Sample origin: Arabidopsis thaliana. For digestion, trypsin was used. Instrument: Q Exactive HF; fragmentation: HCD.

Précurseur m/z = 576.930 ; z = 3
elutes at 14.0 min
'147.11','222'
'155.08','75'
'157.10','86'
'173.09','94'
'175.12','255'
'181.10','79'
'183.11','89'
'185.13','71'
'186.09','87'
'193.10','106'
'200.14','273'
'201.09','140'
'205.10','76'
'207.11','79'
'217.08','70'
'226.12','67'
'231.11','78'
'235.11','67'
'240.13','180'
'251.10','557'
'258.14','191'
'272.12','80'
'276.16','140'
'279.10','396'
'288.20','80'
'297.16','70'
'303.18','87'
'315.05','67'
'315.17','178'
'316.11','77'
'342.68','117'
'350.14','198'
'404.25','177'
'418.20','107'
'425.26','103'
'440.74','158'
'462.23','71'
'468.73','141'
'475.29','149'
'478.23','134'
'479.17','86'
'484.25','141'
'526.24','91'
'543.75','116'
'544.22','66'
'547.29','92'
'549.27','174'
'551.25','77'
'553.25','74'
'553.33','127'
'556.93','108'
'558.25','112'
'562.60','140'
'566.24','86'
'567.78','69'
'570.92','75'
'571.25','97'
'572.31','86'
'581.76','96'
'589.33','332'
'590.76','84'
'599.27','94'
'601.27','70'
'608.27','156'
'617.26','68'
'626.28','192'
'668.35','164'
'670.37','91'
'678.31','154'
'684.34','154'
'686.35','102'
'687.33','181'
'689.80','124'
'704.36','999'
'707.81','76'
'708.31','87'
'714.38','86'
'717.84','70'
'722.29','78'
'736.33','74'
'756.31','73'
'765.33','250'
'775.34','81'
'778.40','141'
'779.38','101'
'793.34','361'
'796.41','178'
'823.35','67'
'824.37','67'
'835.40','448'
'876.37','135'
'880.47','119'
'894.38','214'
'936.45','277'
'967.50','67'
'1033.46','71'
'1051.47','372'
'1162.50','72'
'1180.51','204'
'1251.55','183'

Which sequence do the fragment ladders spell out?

The neutral mass calculated from the precursor m/z 576.930 and charge 3+ is 1727.768 Da.

y-ion series, C-terminus onward, starting at 19.018 (water plus a proton):
y1 147.11: +128.09 = K
y2 276.16: +129.05 = E
y3 404.25: +128.09 = K
y4 475.29: +71.04 = A
y5 589.33: +114.04 = N
y6 704.36: +115.03 = D
y7 835.40: +131.04 = M
y8 936.45: +101.05 = T
y9 1051.47: +115.02 = D
y10 1180.51: +129.04 = E
y11 1251.55: +71.04 = A
MH+ - last y ion: 477.23 = a gap (residues unknown)

b fragments, read from the N-terminus, starting with one proton (1.007):
b2 200.14: +199.13 = possibly A + K (order not shown)
b3 315.17: +115.03 = D
b4 478.23: +163.06 = Y
b5 549.27: +71.04 = A
b6 678.31: +129.04 = E
b7 793.34: +115.03 = D
b8 894.38: +101.04 = T

Combined: [199.13]DYAEDTMDNAKEK. These steps give only the mass of each gap.

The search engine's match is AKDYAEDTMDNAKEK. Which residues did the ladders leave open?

Gap 199.13 -> AK (199.132)
The peptide's calculated mass is 1727.767 Da.

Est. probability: 99%
What each peak is:
y1: 147.11
y2: 276.16
y3: 404.25
y4: 475.29
y5: 589.33
y6: 704.36
y7: 835.40
y7++: 418.20
y8: 936.45
y8++: 468.73
y9: 1051.47
y9++: 526.24
y10: 1180.51
y10++: 590.76
y11: 1251.55
y11++: 626.28
y12++: 707.81
y13++: 765.33
b2: 200.14
b3: 315.17
b4: 478.23
b5: 549.27
b6: 678.31
b7: 793.34
b8: 894.38
y2-H2O: 258.14
y6-H2O: 686.35
y6-NH3: 687.33
y9-H2O: 1033.46
y10-H2O: 1162.50
y10-H2O++: 581.76
b2-NH3: 183.11
b3-H2O: 297.16
b8-H2O: 876.37
precursor-H2O+++: 570.92
precursor-NH3+++: 571.25
int AE-CO: 173.09
int NA: 186.09
int AE: 201.09
int DT: 217.08
int DY-CO: 251.10
int DY: 279.10
int AED: 316.11
int DYA: 350.14
y12++ iso1: 708.31